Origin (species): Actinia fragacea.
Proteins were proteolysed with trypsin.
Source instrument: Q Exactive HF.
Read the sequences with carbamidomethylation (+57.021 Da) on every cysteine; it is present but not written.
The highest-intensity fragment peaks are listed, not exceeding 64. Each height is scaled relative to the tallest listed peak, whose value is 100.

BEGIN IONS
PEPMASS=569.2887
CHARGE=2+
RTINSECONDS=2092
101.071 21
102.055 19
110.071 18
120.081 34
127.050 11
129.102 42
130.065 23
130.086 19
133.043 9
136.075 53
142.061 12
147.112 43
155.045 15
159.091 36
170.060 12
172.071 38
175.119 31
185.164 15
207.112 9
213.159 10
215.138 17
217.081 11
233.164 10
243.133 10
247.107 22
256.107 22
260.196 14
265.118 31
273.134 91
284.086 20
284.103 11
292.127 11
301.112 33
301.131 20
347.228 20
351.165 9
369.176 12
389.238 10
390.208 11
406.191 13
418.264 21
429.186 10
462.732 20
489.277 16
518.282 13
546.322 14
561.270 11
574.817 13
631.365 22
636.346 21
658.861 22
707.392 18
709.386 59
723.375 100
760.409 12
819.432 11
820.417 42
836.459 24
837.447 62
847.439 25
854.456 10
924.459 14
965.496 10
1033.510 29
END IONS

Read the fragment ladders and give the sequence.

From precursor m/z 569.2887 and charge 2+, the neutral mass comes to 1136.563 Da.

Take water plus a proton (19.018) as the start and read the y series from the C-terminus:
y1 147.112: +128.094 = K
y2 260.196: +113.084 = L/I
y3 347.228: +87.032 = S
y4 418.264: +71.036 = A
y5 546.322: +128.058 = Q
y6 709.386: +163.064 = Y
y7 837.447: +128.061 = Q
Between the last y ion and the whole peptide (MH+): 300.12 = a gap, perhaps H + Y, or N + W

b series, N-terminal residue first, counted from a proton (1.007):
b2 301.131: +300.124 = a gap, perhaps H + Y, or N + W
b3 429.186: +128.055 = Q

These steps get as far as [gap 300.124]QYQASLK, leaving the gaps open. L = Leu or Ile.

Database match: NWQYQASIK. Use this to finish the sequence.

NW weighs 300.122, for the gap of 300.124.
Total: 1136.561 Da calculated, 1136.563 Da from the precursor.

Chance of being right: 99%
Annotated peaks: 101.071 is imm. Q, 129.102 is y1-18, 130.086 is y1-17, 136.075 is imm. Y, 147.112 is y1, 159.091 is imm. W, 260.196 is y2, 273.134 is a2, 284.103 is b2-17, 301.131 is b2, 347.228 is y3, 418.264 is y4, 429.186 is b3, 546.322 is y5, 709.386 is y6, 819.432 is y7-18, 820.417 is y7-17, 837.447 is y7
Apparently also in the isolation window: EYSEIELEK, charge 2, m/z 570.28; its peaks: 389.238 is y3, 518.282 is y4, 631.365 is y5, 760.409 is y6, 847.439 is y7